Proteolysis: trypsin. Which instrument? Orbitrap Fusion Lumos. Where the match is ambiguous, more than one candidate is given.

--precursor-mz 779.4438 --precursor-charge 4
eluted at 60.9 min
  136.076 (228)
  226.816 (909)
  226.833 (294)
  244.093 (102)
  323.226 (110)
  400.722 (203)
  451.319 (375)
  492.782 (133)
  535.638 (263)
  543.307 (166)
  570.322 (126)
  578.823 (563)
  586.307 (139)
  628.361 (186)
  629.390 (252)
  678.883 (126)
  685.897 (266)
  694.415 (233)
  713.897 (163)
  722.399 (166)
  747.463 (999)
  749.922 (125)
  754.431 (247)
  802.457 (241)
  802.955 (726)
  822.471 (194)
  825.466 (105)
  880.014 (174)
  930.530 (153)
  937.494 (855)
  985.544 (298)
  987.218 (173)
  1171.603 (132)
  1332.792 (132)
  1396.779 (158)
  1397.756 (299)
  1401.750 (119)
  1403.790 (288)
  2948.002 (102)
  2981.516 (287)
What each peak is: 451.319 y1, 825.466 y5, 629.390 y6^2, 880.014 y11^2, 930.530 y12^2, 400.722 b4^2, 492.782 b6^2, 543.307 b7^2, 578.823 b8^2, 628.361 b9^2, 678.883 b10^2, 722.399 b11^2, 822.471 b13^2, 713.897 b11-NH3^2
Sequences that fit:
1. [TMTpro]-RSHDALTAVTSLSVDK[TMTpro]TSGEK[TMTpro] | 99%
Formula: C115[13C]21H231N31[15N]6O44; Calculated mass: 3113.7502 Da; Precursor error: -1.3 ppm; Intensity explained: 27%; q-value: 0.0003; Neutral mass: 3113.746 Da; Residues whose order the peaks leave open: R1-D4, A5-L6, L12-S13, V14-D15, T17-E20